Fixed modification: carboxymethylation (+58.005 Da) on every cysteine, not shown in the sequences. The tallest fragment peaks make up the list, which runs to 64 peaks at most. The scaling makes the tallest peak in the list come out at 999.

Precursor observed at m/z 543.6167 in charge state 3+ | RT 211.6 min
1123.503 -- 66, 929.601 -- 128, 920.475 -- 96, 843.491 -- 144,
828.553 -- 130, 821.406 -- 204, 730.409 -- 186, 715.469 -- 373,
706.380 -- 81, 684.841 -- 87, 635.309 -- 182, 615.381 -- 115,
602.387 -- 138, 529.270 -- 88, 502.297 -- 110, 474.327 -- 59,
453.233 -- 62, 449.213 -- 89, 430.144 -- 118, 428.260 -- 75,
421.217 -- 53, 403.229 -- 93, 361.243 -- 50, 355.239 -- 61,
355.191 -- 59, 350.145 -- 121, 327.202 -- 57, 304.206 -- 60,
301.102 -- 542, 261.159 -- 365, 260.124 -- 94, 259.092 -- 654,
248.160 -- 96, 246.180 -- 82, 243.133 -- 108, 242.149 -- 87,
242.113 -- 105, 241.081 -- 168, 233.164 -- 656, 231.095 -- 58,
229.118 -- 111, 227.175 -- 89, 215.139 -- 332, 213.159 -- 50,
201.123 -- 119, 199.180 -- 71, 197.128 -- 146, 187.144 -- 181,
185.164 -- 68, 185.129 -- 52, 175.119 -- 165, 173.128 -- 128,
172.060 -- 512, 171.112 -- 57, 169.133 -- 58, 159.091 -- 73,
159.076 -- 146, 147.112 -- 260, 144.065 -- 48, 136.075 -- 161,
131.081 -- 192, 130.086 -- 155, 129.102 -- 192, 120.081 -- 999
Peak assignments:
mz,ion
120.081,imm F
129.102,y1-H2O
130.086,y1-NH3
147.112,y1
233.164,a2
246.180,y2
261.159,b2
350.145,int PDH
449.213,int VPDH
453.233,b8-H2O^2
529.270,y9^2
635.309,y11^2
684.841,y12^2
706.380,y6
821.406,y7
920.475,y8
Top hit: FLVPDHVN[Deamidated]MSELVK [99%]
Modified residues: deamidation on N8 | Elemental formula: C74H117N17O22S | Cleavages seen: 8 of 13 | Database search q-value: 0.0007 | Observed mass: 1627.828 Da | Order not shown by the fragments: F1-L2, P4-D5, M9-L12

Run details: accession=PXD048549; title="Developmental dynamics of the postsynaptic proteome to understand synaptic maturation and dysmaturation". Species in the dataset: Callithrix jacchus and Mus musculus. The sample: health: normal; time: adult; extract: postsynaptic density fraction. Digested with trypsin. The peptide ions were fragmented by HCD; the mass spectrometer was Q Exactive HF-X.